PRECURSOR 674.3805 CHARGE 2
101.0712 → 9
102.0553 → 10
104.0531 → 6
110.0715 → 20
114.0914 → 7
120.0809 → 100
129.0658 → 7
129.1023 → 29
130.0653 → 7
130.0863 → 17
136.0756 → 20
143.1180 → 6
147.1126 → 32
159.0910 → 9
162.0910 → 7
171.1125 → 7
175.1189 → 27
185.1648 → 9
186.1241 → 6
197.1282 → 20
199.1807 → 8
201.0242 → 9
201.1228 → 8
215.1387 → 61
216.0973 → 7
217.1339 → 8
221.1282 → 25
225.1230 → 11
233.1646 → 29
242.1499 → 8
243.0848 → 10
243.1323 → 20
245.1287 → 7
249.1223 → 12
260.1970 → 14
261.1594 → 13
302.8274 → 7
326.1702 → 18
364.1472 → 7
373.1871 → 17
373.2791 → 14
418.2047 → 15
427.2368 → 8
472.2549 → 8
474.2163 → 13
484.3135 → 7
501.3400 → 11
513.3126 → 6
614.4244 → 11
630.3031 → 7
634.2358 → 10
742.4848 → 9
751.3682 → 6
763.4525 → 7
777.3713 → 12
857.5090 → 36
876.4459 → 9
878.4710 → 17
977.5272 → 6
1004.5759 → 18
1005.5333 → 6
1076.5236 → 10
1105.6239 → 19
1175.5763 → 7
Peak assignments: 147.11 (y1 +K), 260.20 (y2 +L), 373.28 (y3 +L), 501.34 (y4 +Q), 614.42 (y5 +L), 742.48 (y6 +Q), 857.51 (y7 +D), 1004.58 (y8 +F), 1105.62 (y9 +T), 243.13 (b2 +EL), 129.10 (y1-H2O), 130.09 (y1-NH3), 484.31 (y4-NH3), 225.12 (b2-H2O), 326.17 (b3-H2O), 102.06 (a1), 215.14 (a2), 221.13 (internal TF-CO), 242.15 (internal QL), 249.12 (internal TF), 364.15 (internal TFD), 101.07 (immonium Q), 120.08 (immonium F)
Candidates:
  ELTFDQLQLLK	99%
Calculated mass: 1346.7446 Da
Precursor error: +1.4 ppm
Share of listed intensity explained: 54%
Bonds covered: 9 of 10
Taxon: Mus musculus
Order not fixed by the main ion series: E1-L2

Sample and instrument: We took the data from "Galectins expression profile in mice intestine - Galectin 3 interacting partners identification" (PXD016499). The material is from Mus musculus. The digesting enzyme was trypsin. Acquired with HCD fragmentation.